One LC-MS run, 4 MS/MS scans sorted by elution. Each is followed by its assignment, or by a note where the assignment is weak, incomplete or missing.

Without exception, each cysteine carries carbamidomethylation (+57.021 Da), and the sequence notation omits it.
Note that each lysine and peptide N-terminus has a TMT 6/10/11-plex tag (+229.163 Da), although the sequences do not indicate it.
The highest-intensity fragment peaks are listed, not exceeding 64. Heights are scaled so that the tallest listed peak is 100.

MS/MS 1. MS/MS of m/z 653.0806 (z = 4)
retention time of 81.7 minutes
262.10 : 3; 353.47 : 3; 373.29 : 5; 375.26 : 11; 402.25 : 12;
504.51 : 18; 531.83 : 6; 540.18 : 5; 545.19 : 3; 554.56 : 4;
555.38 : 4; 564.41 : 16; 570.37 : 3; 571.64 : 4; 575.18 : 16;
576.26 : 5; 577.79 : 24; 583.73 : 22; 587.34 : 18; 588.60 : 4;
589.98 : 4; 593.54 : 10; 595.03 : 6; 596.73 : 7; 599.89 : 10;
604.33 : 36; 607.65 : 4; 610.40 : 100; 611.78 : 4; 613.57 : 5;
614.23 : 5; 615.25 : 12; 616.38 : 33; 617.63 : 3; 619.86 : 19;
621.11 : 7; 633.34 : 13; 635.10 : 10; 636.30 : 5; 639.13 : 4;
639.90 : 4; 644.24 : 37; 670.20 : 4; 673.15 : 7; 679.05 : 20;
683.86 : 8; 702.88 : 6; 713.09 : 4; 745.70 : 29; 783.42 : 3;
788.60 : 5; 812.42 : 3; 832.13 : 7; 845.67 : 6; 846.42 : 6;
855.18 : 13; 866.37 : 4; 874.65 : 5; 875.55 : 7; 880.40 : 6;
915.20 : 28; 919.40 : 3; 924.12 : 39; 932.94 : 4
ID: HS(+79.97)SIS(+79.97)PVRLPLNSSLGAELSR
Confidence in the match: 45%
Close rivals: HSS(+79.97)IS(+79.97)PVRLPLNSSLGAELSR (prob. 40%); HSSIS(+79.97)PVRLPLNS(+79.97)SLGAELSR (prob. 5%)
Protein's organism: Homo sapiens
Observed mass: 2608.293 Da
Explained peaks (best match):
262.10 : 3 [n/a]; 353.47 : 3 [n/a]; 373.29 : 5 [n/a]; 375.26 : 11 [y3+]; 402.25 : 12 [b5-H3PO4++];
504.51 : 18 [y4+]; 531.83 : 6 [n/a]; 540.18 : 5 [n/a]; 545.19 : 3 [n/a]; 554.56 : 4 [n/a];
555.38 : 4 [n/a]; 564.41 : 16 [b12+++ or y16-H2O+++]; 570.37 : 3 [n/a]; 571.64 : 4 [n/a]; 575.18 : 16 [y5+];
576.26 : 5 [y5+ 13C]; 577.79 : 24 [n/a]; 583.73 : 22 [n/a]; 587.34 : 18 [n/a]; 588.60 : 4 [n/a];
589.98 : 4 [n/a]; 593.54 : 10 [b13+++ or y17-H3PO4+++]; 595.03 : 6 [n/a]; 596.73 : 7 [n/a]; 599.89 : 10 [n/a];
604.33 : 36 [n/a]; 607.65 : 4 [n/a]; 610.40 : 100 [n/a]; 611.78 : 4 [n/a]; 613.57 : 5 [n/a];
614.23 : 5 [n/a]; 615.25 : 12 [y6-NH3+]; 616.38 : 33 [n/a]; 617.63 : 3 [n/a]; 619.86 : 19 [n/a];
621.11 : 7 [n/a]; 633.34 : 13 [n/a]; 635.10 : 10 [b9-H3PO4++]; 636.30 : 5 [n/a]; 639.13 : 4 [n/a];
639.90 : 4 [n/a]; 644.24 : 37 [n/a]; 670.20 : 4 [n/a]; 673.15 : 7 [n/a]; 679.05 : 20 [y13++];
683.86 : 8 [b9++ or b10-H3PO4++]; 702.88 : 6 [n/a]; 713.09 : 4 [n/a]; 745.70 : 29 [y7+ or b18+++]; 783.42 : 3 [n/a];
788.60 : 5 [n/a]; 812.42 : 3 [n/a]; 832.13 : 7 [n/a]; 845.67 : 6 [n/a]; 846.42 : 6 [n/a];
855.18 : 13 [y16++]; 866.37 : 4 [n/a]; 874.65 : 5 [n/a]; 875.55 : 7 [n/a]; 880.40 : 6 [n/a];
915.20 : 28 [n/a]; 919.40 : 3 [y9+]; 924.12 : 39 [b14-H2O++]; 932.94 : 4 [b14++]

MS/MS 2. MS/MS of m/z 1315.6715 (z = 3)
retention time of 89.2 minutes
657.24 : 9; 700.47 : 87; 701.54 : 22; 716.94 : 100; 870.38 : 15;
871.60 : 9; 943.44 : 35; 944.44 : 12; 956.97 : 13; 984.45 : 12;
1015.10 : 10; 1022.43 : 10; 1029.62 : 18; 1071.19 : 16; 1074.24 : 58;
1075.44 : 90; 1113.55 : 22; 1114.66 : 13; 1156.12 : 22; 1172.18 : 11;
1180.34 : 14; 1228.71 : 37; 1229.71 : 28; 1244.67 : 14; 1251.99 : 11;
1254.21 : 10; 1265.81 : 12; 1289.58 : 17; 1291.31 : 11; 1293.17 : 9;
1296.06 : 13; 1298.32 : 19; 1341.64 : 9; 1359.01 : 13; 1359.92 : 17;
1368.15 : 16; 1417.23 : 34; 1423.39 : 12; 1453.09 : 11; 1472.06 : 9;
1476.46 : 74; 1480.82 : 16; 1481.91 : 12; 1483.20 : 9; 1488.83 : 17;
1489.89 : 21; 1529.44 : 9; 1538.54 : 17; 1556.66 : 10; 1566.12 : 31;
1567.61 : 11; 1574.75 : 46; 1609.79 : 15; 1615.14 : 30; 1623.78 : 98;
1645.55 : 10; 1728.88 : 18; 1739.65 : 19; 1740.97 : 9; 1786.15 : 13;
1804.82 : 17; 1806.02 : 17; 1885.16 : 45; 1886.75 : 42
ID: KVTSS(+79.97)PITSEEESNLSNDFIDENGLPINK
Confidence in the match: 35%
Close rivals: KVTSSPITSEEES(+79.97)NLSNDFIDENGLPINK (prob. 20%); KVTSSPITS(+79.97)EEESNLSNDFIDENGLPINK (prob. 15%); KVTS(+79.97)SPITSEEESNLSNDFIDENGLPINK (prob. 10%)
Observed mass: 3943.993 Da
Explained peaks (best match):
657.24 : 9 [n/a]; 700.47 : 87 [y4+]; 701.54 : 22 [y4+ 13C]; 716.94 : 100 [n/a]; 870.38 : 15 [y6+];
871.60 : 9 [n/a]; 943.44 : 35 [b5-H3PO4+]; 944.44 : 12 [b5-H3PO4+ 13C]; 956.97 : 13 [n/a]; 984.45 : 12 [y7+];
1015.10 : 10 [n/a]; 1022.43 : 10 [b15-H3PO4++]; 1029.62 : 18 [n/a]; 1071.19 : 16 [b15++]; 1074.24 : 58 [n/a];
1075.44 : 90 [n/a]; 1113.55 : 22 [y8+]; 1114.66 : 13 [n/a]; 1156.12 : 22 [n/a]; 1172.18 : 11 [n/a];
1180.34 : 14 [b18-H3PO4++ or y19-H2O++]; 1228.71 : 37 [y9+]; 1229.71 : 28 [y9+ 13C]; 1244.67 : 14 [n/a]; 1251.99 : 11 [n/a];
1254.21 : 10 [n/a]; 1265.81 : 12 [n/a]; 1289.58 : 17 [n/a]; 1291.31 : 11 [n/a]; 1293.17 : 9 [n/a];
1296.06 : 13 [n/a]; 1298.32 : 19 [n/a]; 1341.64 : 9 [y10+]; 1359.01 : 13 [n/a]; 1359.92 : 17 [n/a];
1368.15 : 16 [n/a]; 1417.23 : 34 [n/a]; 1423.39 : 12 [n/a]; 1453.09 : 11 [y24++]; 1472.06 : 9 [n/a];
1476.46 : 74 [n/a]; 1480.82 : 16 [n/a]; 1481.91 : 12 [n/a]; 1483.20 : 9 [n/a]; 1488.83 : 17 [y11+];
1489.89 : 21 [n/a]; 1529.44 : 9 [b23-H2O++]; 1538.54 : 17 [b23++]; 1556.66 : 10 [n/a]; 1566.12 : 31 [n/a];
1567.61 : 11 [n/a]; 1574.75 : 46 [b25-H3PO4++]; 1609.79 : 15 [n/a]; 1615.14 : 30 [n/a]; 1623.78 : 98 [n/a];
1645.55 : 10 [n/a]; 1728.88 : 18 [n/a]; 1739.65 : 19 [n/a]; 1740.97 : 9 [n/a]; 1786.15 : 13 [n/a];
1804.82 : 17 [y14+]; 1806.02 : 17 [y14+ 13C]; 1885.16 : 45 [n/a]; 1886.75 : 42 [n/a]

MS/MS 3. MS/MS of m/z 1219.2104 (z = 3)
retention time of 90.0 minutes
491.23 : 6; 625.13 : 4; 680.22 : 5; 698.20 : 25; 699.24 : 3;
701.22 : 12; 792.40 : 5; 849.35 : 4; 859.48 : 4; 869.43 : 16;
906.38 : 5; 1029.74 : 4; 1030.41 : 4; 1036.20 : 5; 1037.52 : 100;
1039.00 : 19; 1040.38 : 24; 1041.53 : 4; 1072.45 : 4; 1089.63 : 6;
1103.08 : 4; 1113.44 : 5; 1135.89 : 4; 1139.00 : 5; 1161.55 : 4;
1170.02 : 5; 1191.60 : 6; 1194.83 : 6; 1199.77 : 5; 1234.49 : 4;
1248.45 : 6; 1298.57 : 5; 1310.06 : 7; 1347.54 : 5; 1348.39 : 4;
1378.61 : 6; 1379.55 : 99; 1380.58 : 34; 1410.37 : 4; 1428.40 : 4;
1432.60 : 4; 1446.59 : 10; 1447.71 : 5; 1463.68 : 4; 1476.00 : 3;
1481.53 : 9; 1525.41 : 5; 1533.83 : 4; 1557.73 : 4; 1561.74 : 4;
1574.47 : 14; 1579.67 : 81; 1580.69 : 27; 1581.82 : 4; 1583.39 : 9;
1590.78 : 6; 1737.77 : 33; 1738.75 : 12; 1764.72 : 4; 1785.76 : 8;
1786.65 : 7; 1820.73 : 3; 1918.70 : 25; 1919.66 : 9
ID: LYQSAGGMPGGMPGGFPGGGAPPSGGAS(+79.97)SGPTIEEVD
Confidence in the match: 40%
Close rivals: LYQSAGGMPGGMPGGFPGGGAPPSGGASS(+79.97)GPTIEEVD (prob. 35%); LYQSAGGMPGGMPGGFPGGGAPPS(+79.97)GGASSGPTIEEVD (prob. 15%)
Protein's organism: Homo sapiens
Observed mass: 3654.609 Da
Explained peaks (best match):
491.23 : 6 [y4+]; 625.13 : 4 [n/a]; 680.22 : 5 [n/a]; 698.20 : 25 [n/a]; 699.24 : 3 [n/a];
701.22 : 12 [n/a]; 792.40 : 5 [b5+]; 849.35 : 4 [b6+]; 859.48 : 4 [y8+]; 869.43 : 16 [b16++];
906.38 : 5 [b7+]; 1029.74 : 4 [n/a]; 1030.41 : 4 [n/a]; 1036.20 : 5 [n/a]; 1037.52 : 100 [b8+];
1039.00 : 19 [b21++]; 1040.38 : 24 [n/a]; 1041.53 : 4 [n/a]; 1072.45 : 4 [n/a]; 1089.63 : 6 [n/a];
1103.08 : 4 [n/a]; 1113.44 : 5 [y10+]; 1135.89 : 4 [n/a]; 1139.00 : 5 [n/a]; 1161.55 : 4 [n/a];
1170.02 : 5 [n/a]; 1191.60 : 6 [b10+]; 1194.83 : 6 [n/a]; 1199.77 : 5 [n/a]; 1234.49 : 4 [n/a];
1248.45 : 6 [n/a]; 1298.57 : 5 [y13+]; 1310.06 : 7 [n/a]; 1347.54 : 5 [n/a]; 1348.39 : 4 [n/a];
1378.61 : 6 [b30-H3PO4++]; 1379.55 : 99 [b12+]; 1380.58 : 34 [b12+ 13C]; 1410.37 : 4 [n/a]; 1428.40 : 4 [n/a];
1432.60 : 4 [n/a]; 1446.59 : 10 [n/a]; 1447.71 : 5 [n/a]; 1463.68 : 4 [n/a]; 1476.00 : 3 [n/a];
1481.53 : 9 [y16-H3PO4+]; 1525.41 : 5 [n/a]; 1533.83 : 4 [b14+]; 1557.73 : 4 [n/a]; 1561.74 : 4 [n/a];
1574.47 : 14 [b33-H2O++]; 1579.67 : 81 [y16+]; 1580.69 : 27 [y16+ 13C]; 1581.82 : 4 [n/a]; 1583.39 : 9 [b33++];
1590.78 : 6 [b15+]; 1737.77 : 33 [b16+]; 1738.75 : 12 [b16+ 13C]; 1764.72 : 4 [y19+]; 1785.76 : 8 [n/a];
1786.65 : 7 [n/a]; 1820.73 : 3 [y21-H3PO4+]; 1918.70 : 25 [y21+]; 1919.66 : 9 [y21+ 13C]

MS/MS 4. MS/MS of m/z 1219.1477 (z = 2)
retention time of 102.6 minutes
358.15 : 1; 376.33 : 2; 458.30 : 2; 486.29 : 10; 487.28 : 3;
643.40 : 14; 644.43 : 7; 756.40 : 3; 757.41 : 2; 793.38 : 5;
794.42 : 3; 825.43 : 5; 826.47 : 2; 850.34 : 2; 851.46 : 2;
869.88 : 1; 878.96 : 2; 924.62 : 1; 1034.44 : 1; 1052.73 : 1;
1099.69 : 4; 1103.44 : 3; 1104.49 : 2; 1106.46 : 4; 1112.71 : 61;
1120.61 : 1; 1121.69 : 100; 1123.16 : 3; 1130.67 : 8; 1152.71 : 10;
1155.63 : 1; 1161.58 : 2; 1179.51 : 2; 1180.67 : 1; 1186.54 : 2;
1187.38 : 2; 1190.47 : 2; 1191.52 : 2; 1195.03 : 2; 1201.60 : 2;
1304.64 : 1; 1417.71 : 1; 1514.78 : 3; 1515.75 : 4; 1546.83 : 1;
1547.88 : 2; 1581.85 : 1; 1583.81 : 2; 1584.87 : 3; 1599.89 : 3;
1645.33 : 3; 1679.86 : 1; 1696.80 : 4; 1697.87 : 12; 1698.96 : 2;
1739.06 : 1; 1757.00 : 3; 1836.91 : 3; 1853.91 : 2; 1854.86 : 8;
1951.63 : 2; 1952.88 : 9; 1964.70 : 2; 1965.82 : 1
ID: QQPPLGPSS(+79.97)SLLS(+79.97)LPGLK
Confidence in the match: 45%
Close rivals: QQPPLGPSSS(+79.97)LLS(+79.97)LPGLK (prob. 45%); QQPPLGPS(+79.97)SSLLS(+79.97)LPGLK (prob. 10%)
Protein's organism: Homo sapiens
Observed mass: 2436.281 Da
Explained peaks (best match):
358.15 : 1 [n/a]; 376.33 : 2 [y1+]; 458.30 : 2 [n/a]; 486.29 : 10 [b2+]; 487.28 : 3 [b2+ 13C];
643.40 : 14 [y4+]; 644.43 : 7 [y4+ 13C]; 756.40 : 3 [y5+]; 757.41 : 2 [n/a]; 793.38 : 5 [b5+];
794.42 : 3 [n/a]; 825.43 : 5 [y6-H3PO4+]; 826.47 : 2 [y6-H3PO4+ 13C]; 850.34 : 2 [b6+]; 851.46 : 2 [n/a];
869.88 : 1 [n/a]; 878.96 : 2 [y15-H3PO4++]; 924.62 : 1 [n/a]; 1034.44 : 1 [n/a]; 1052.73 : 1 [n/a];
1099.69 : 4 [n/a]; 1103.44 : 3 [b9-H3PO4+]; 1104.49 : 2 [b9-H3PO4+ 13C]; 1106.46 : 4 [n/a]; 1112.71 : 61 [n/a];
1120.61 : 1 [n/a]; 1121.69 : 100 [n/a]; 1123.16 : 3 [n/a]; 1130.67 : 8 [n/a]; 1152.71 : 10 [n/a];
1155.63 : 1 [n/a]; 1161.58 : 2 [n/a]; 1179.51 : 2 [n/a]; 1180.67 : 1 [n/a]; 1186.54 : 2 [n/a];
1187.38 : 2 [n/a]; 1190.47 : 2 [b10-H3PO4+]; 1191.52 : 2 [b10-H3PO4+ 13C]; 1195.03 : 2 [n/a]; 1201.60 : 2 [b9+];
1304.64 : 1 [n/a]; 1417.71 : 1 [n/a]; 1514.78 : 3 [b12+]; 1515.75 : 4 [n/a]; 1546.83 : 1 [y13-H3PO4+];
1547.88 : 2 [n/a]; 1581.85 : 1 [n/a]; 1583.81 : 2 [b13-H3PO4+]; 1584.87 : 3 [b13-H3PO4+ 13C]; 1599.89 : 3 [n/a];
1645.33 : 3 [n/a]; 1679.86 : 1 [n/a]; 1696.80 : 4 [b14-H3PO4+]; 1697.87 : 12 [n/a]; 1698.96 : 2 [n/a];
1739.06 : 1 [n/a]; 1757.00 : 3 [y15-H3PO4+]; 1836.91 : 3 [y15-H2O+]; 1853.91 : 2 [y16-H3PO4+]; 1854.86 : 8 [y15+];
1951.63 : 2 [n/a]; 1952.88 : 9 [n/a]; 1964.70 : 2 [n/a]; 1965.82 : 1 [n/a]

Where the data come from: The material is from Homo sapiens. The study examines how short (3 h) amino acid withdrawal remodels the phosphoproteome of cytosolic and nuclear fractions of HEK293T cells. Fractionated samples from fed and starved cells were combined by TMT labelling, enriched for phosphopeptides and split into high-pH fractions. Nuclear/cytosolic fractionation; LysC/trypsin digestion, TMT labelling and pooling, Fe-NTA phosphopeptide enrichment, high-pH reversed-phase fractionation (6 fractions); nanoLC on Accucore150 C18, Orbitrap Fusion Lumos, SPS-MS3 TMT. The sample: strain: HEK293T; material: cells; extract: phosphopeptide enrichment (Fe-NTA); fraction: 6. Protease used: trypsin. Instrument: Orbitrap Fusion Lumos, CID. Low-resolution MS/MS; allow 0.5 m/z on fragment masses.